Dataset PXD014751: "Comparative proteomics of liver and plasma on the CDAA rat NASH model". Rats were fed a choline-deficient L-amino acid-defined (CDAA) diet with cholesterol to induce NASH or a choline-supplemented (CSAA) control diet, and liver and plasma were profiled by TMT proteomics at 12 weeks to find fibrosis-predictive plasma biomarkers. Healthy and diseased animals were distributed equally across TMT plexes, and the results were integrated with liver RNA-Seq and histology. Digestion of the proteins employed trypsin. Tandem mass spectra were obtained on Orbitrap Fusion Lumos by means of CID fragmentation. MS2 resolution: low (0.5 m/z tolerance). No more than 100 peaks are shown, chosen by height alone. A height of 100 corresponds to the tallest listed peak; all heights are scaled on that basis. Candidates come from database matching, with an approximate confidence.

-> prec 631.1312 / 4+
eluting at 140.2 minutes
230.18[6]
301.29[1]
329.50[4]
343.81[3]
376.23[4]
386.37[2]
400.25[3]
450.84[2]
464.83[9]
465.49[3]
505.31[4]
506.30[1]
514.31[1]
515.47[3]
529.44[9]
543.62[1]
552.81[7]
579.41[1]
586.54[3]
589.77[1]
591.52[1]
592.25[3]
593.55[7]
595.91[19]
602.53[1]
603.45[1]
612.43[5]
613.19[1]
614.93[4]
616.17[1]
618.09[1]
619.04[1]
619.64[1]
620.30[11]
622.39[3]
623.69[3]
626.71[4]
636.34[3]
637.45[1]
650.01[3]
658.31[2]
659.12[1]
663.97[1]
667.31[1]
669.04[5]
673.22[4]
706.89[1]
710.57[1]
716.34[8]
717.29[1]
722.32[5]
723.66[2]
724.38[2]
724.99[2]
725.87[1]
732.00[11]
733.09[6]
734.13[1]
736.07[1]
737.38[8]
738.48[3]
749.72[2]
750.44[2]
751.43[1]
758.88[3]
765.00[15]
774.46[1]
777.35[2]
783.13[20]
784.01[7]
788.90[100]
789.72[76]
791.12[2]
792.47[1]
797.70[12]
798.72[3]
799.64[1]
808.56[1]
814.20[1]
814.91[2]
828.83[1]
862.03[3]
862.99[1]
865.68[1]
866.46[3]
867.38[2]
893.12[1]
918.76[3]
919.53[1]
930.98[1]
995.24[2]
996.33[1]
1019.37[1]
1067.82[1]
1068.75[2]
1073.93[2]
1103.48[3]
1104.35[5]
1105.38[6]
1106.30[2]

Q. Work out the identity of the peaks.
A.
mz,ion
376.23,y1
505.31,y2
636.34,y3
737.38,y4
866.46,y5
612.43,y6 2+
669.04,y7 2+
797.70,y9 2+
862.03,y10 2+
918.76,y11 2+
732.00,y12 3+
343.81,b2 2+
464.83,b4 2+
529.44,b5 2+
593.55,b6 2+
650.01,b7 2+
595.91,b9 3+
788.90,y9-H2O 2+ or y9-NH3 2+
506.30,y2 13C
637.45,y3 13C
738.48,y4 13C
867.38,y5 13C

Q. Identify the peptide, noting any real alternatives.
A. {"(+229.16)-VK(+229.16)LEEQLK(+229.16)ETMEK(+229.16)": "99%"}

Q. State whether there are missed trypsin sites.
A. Yes, 2: after K2 and K8.